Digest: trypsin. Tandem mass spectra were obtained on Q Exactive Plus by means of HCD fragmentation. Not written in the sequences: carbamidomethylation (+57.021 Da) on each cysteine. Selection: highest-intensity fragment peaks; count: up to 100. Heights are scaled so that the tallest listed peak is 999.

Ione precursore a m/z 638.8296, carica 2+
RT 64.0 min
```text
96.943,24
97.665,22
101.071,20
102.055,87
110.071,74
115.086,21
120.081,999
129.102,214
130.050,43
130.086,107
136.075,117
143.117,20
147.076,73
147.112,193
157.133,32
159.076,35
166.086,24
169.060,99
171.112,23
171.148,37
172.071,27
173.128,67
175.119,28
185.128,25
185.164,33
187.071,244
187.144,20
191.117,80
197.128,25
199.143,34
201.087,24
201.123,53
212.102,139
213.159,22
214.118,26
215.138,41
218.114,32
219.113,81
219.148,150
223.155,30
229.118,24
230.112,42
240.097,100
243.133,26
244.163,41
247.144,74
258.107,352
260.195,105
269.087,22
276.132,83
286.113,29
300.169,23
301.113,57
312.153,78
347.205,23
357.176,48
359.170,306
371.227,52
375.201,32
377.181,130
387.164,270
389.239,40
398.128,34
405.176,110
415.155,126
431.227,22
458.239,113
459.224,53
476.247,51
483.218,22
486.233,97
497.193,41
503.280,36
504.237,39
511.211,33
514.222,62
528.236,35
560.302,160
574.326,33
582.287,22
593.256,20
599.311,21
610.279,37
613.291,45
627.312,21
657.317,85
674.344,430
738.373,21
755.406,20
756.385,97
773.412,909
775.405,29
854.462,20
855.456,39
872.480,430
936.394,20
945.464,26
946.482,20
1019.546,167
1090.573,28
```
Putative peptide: EGAFVVNGNEIK, 99%
Formula: C56H89N15O19 | Theoretical neutral mass: 1275.6459 Da | Intensity explained: 74% | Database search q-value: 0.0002 | Neutral mass: 1275.645 Da | Order taken from the database: E1-G2
Fragment assignments: 147.112: y1, 260.195: y2, 389.239: y3, 503.280: y4, 560.302: y5, 674.344: y6, 773.412: y7, 872.480: y8, 1019.546: y9, 187.071: b2, 258.107: b3, 405.176: b4, 129.102: y1-H2O, 130.086: y1-NH3, 371.227: y3-H2O, 657.317: y6-NH3, 755.406: y7-H2O, 756.385: y7-NH3, 854.462: y8-H2O, 855.456: y8-NH3, 169.060: b2-H2O, 240.097: b3-H2O, 387.164: b4-H2O, 486.233: b5-H2O, 102.055: a1, 159.076: a2, 230.112: a3, 377.181: a4, 171.148: internal-VV-CO, 172.071: internal-NG, 191.117: internal-AF-CO, 199.143: internal-VV, 214.118: internal-VN, 215.138: internal-EI-CO, 219.113: internal-AF, 219.148: internal-FV-CO, 243.133: internal-EI, 247.144: internal-FV, 276.132: internal-GAF, 286.113: internal-NGN, 301.113: internal-GNE, 357.176: internal-NEI, 375.201: internal-GAFV, 415.155: internal-NGNE, 120.081: immonium F